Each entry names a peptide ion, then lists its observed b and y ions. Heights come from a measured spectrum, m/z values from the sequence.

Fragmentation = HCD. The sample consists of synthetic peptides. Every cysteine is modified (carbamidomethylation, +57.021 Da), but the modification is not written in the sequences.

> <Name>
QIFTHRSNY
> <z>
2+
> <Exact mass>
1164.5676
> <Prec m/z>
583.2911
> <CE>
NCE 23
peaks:
242.150,33 (b2)
462.720,33 (y7++)
492.754,33 (b8++)
676.316,33 (y5)
777.364,33 (y6)
924.432,100 (y7)

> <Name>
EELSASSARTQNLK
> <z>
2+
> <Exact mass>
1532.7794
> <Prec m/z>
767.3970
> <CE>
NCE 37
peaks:
147.113,21 (y1)
259.092,100 (b2)
260.197,9 (y2)
372.177,9 (b3)
374.240,9 (y3)
502.778,3 (y9++)
538.296,8 (y10++)
581.812,16 (y11++)
603.346,7 (y5)
638.354,15 (y12++)
702.876,3 (y13++)
759.447,7 (y6)
830.484,14 (y7)
917.516,31 (y8)
931.448,3 (b9)
1004.548,72 (y9)
1075.585,60 (y10)
1160.554,3 (b11)
1162.617,96 (y11)
1274.597,14 (b12)
1275.702,28 (y12)

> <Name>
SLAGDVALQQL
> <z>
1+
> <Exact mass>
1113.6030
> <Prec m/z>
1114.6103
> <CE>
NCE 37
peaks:
132.102,17 (y1)
201.123,100 (b2)
260.160,27 (y2)
272.160,52 (b3)
329.182,19 (b4)
388.219,5 (y3)
444.209,73 (b5)
543.277,25 (b6)
614.314,21 (b7)
727.398,4 (b8)

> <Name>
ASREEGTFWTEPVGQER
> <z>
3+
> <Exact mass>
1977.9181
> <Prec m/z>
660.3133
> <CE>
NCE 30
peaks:
159.076,1 (b2)
175.119,4 (y1)
304.162,2 (y2)
343.185,25 (y6++)
489.242,21 (y4)
532.743,4 (b9++)
573.263,3 (b5)
583.267,5 (b10++)
588.310,10 (y5)
630.284,2 (b6)
685.363,100 (y6)
731.332,10 (b7)
814.405,17 (y7)
878.400,30 (b8)
915.453,23 (y8)
1064.480,8 (b9)
1101.532,3 (y9)
1165.527,3 (b10)
1294.570,6 (b11)

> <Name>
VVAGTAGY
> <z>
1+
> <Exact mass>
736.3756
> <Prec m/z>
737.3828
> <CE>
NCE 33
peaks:
182.081,45 (y1)
199.144,100 (b2)
239.103,66 (y2)
270.181,43 (b3)
310.140,56 (y3)
327.203,24 (b4)
411.187,20 (y4)
428.250,19 (b5)
468.209,15 (y5)
499.287,10 (b6)
539.246,27 (y6)
556.309,8 (b7)
638.314,4 (y7)

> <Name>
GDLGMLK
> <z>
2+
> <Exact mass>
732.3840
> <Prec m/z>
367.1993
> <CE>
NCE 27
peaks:
147.113,25 (y1)
173.056,22 (b2)
260.197,29 (y2)
281.175,9 (y5++)
286.140,3 (b3)
391.237,13 (y3)
448.259,100 (y4)
561.343,51 (y5)

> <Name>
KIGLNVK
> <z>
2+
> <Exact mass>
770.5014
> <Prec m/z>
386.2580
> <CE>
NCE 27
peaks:
147.113,26 (y1)
242.186,6 (b2)
246.181,11 (y2)
299.208,1 (b3)
360.224,11 (y3)
412.292,3 (b4)
473.308,4 (y4)
526.335,8 (b5)
530.330,100 (y5)
625.403,11 (b6)
643.414,71 (y6)